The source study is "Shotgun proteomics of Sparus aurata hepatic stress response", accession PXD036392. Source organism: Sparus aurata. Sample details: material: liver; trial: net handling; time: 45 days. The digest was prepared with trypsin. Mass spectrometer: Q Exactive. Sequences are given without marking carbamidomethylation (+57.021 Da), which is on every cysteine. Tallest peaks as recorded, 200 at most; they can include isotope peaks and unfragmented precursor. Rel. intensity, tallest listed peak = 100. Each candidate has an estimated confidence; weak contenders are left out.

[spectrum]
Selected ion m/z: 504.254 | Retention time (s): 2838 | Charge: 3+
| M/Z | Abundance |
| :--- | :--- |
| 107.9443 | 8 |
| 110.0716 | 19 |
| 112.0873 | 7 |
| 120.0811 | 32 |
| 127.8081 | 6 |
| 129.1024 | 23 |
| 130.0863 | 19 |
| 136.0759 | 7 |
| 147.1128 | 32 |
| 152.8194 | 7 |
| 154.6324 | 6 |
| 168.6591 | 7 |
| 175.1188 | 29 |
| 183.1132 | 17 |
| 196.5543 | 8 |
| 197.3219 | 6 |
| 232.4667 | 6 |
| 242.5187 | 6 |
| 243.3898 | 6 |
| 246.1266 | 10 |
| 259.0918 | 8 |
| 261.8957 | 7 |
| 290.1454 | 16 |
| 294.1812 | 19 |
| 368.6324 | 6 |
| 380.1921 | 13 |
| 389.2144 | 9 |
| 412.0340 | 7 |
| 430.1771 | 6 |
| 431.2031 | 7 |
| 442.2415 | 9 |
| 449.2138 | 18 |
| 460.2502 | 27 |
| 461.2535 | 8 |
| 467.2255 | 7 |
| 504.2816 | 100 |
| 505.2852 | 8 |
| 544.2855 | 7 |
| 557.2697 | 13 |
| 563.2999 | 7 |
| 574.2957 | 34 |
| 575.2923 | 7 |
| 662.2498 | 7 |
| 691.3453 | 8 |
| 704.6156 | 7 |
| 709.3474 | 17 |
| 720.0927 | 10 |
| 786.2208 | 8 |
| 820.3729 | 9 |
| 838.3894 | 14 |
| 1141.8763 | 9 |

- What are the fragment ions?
  110.0716	Imm-H
112.0873	Imm-R-NH3
175.1188	y1
259.0918	int. EE
290.1454	y2
380.1921	b3
389.2144	y3
442.2415	y4-H2O
449.2138	b4-H2O
460.2502	y4
461.2535	y4 isotope
467.2255	b4
557.2697	y5-NH3
574.2957	y5
691.3453	y12++
709.3474	b6
820.3729	b7-H2O
838.3894	b7

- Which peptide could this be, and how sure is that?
  1. EIHSLEEVNAVDR (0.99)